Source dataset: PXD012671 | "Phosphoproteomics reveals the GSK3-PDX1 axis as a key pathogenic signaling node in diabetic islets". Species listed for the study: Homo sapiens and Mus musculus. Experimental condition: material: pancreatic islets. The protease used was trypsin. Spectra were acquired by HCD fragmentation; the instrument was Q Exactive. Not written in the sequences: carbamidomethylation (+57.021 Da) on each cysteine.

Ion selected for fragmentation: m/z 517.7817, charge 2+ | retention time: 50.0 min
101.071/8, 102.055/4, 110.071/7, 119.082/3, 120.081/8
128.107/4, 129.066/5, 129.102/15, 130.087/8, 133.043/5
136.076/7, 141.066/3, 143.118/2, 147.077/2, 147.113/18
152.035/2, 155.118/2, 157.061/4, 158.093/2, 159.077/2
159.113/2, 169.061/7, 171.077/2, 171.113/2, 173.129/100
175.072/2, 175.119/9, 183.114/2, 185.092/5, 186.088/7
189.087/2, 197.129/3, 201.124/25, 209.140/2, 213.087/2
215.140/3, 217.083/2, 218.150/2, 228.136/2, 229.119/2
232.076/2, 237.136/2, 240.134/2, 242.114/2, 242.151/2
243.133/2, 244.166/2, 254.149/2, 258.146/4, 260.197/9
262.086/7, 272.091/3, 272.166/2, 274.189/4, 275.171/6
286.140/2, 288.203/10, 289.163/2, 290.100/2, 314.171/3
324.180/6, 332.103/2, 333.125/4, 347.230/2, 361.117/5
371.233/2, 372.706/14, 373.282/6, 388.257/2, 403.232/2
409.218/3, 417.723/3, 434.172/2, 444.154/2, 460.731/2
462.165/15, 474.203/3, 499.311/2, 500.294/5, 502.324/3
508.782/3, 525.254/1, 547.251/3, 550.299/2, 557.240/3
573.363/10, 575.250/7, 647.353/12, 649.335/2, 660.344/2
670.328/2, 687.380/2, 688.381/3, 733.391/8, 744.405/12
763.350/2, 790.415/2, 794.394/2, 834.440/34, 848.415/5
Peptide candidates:
* TVTCAEILK, 99%
Calculated monoisotopic mass: 1033.5478 Da; Explained intensity: 52%; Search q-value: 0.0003; Neutral mass: 1033.549 Da
Ion assignments: 173.129 is a2+, 834.440 is y7+, 201.124 is b2+, 147.113 is y1+, 462.165 is TCAE internal, 129.102 is y1-H2O+, 573.363 is y5+, 260.197 is y2+, 733.391 is y6+, 130.087 is y1-NH3+, 262.086 is TC internal, 373.282 is y3+, 133.043 is immonium C(cam), 361.117 is CAE internal, 333.125 is TCA internal, 102.055 is immonium E, 215.140 is EI-CO internal, 314.171 is AEI internal, 502.324 is y4+, 474.203 is CAEI internal, 417.723 is y7++, 243.133 is EI internal, 183.114 is b2-H2O+, 232.076 is CA internal